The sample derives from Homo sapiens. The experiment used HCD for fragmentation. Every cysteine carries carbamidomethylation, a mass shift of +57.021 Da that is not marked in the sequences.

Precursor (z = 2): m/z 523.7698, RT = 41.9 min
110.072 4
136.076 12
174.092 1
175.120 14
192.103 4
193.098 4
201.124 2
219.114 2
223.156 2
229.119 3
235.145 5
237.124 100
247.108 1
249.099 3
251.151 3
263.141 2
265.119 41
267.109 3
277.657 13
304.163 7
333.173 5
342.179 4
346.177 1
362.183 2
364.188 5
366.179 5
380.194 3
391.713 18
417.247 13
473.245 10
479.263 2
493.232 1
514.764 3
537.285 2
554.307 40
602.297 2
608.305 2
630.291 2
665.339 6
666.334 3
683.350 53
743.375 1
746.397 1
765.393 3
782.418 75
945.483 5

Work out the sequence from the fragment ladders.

Precursor m/z 523.7698 at 2+ works out to 1045.525 Da neutral mass.

Here is the y series, read from the C-terminus and starting from water plus a proton (19.018):
y1 175.120: +156.102 = R
y2 304.163: +129.043 = E
y3 417.247: +113.084 = L/I
y4 554.307: +137.060 = H
y5 683.350: +129.043 = E
y6 782.418: +99.068 = V
y7 945.483: +163.065 = Y
From the final y ion to the full peptide (MH+): 101.05 = T

b ions: N-terminus first, starting mass one proton (1.007):
b2 265.119: +264.112 = possibly T + Y (order not shown)
b3 364.188: +99.069 = V
b4 493.232: +129.044 = E
b5 630.291: +137.059 = H
b6 743.375: +113.084 = L/I
What remains between the final b ion and the whole peptide (MH+, less water)? 285.15 = possibly E + R, or V + W (order not shown)

Matched to TYVEHIER, 1045.519 Da calc. The ladders do not distinguish L from I.

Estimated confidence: confident, 99%
Marked peaks:
| m/z | ion |
|---|---|
| 110.072 | imm. H |
| 136.076 | imm. Y |
| 175.120 | y1 |
| 201.124 | internal-VE-CO |
| 223.156 | internal-HI-CO |
| 229.119 | internal-VE |
| 235.145 | internal-YV-CO |
| 237.124 | a2 |
| 247.108 | b2-H2O |
| 249.099 | internal-EH-H2O |
| 251.151 | internal-HI |
| 263.141 | internal-YV |
| 265.119 | b2 |
| 267.109 | internal-EH |
| 277.657 | y4(2+) |
| 304.163 | y2 |
| 333.173 | y5-H2O(2+) |
| 342.179 | y5(2+) |
| 346.177 | b3-H2O |
| 362.183 | internal-EHI-H2O |
| 364.188 | b3 |
| 366.179 | internal-VEH |
| 380.194 | internal-EHI |
| 391.713 | y6(2+) |
| 417.247 | y3 |
| 473.245 | y7(2+) |
| 479.263 | internal-VEHI |
| 493.232 | b4 |
| 514.764 | precursor-H2O(2+) |
| 537.285 | y4-NH3 |
| 554.307 | y4 |
| 602.297 | a5 |
| 630.291 | b5 |
| 665.339 | y5-H2O |
| 683.350 | y5 |
| 743.375 | b6 |
| 765.393 | y6-NH3 |
| 782.418 | y6 |
| 945.483 | y7 |